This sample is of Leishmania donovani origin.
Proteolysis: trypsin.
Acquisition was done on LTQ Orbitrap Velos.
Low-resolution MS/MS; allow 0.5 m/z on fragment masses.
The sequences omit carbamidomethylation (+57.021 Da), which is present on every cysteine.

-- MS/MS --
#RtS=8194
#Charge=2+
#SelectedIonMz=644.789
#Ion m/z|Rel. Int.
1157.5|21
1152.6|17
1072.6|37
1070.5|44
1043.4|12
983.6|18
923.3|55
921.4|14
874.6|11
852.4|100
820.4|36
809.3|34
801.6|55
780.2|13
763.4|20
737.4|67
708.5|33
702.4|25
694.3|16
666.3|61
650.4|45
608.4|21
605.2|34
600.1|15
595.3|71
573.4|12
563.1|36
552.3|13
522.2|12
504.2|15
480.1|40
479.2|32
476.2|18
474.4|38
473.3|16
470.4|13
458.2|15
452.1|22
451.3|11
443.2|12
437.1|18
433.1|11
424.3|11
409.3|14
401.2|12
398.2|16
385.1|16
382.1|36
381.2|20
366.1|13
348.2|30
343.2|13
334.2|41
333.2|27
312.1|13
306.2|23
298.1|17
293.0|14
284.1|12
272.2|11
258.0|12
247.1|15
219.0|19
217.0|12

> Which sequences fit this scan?
MSFADAADSFAR
Match probability: 99%

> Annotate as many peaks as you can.
mz,ion
480.1,y4
595.3,y5
666.3,y6
334.2,y6++
737.4,y7
852.4,y8
923.3,y9
1070.5,y10
1157.5,y11
219.0,b2
366.1,b3
437.1,b4
552.3,b5
694.3,b7
809.3,b8
1043.4,b10
348.2,b3-H2O
409.3,a4

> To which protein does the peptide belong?
mRNA (guanine-N(7))-methyltransferase (CGC21_1000, A0A3Q8ICD0), residues 419 to 430 (other genes whose proteins hold it: 1).

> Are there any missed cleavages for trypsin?
None were missed.

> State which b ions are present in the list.
b2, b3, b4, b5, b7, b8 and b10.

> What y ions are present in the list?
y4, y5, y6, y7, y8, y9, y10 and y11.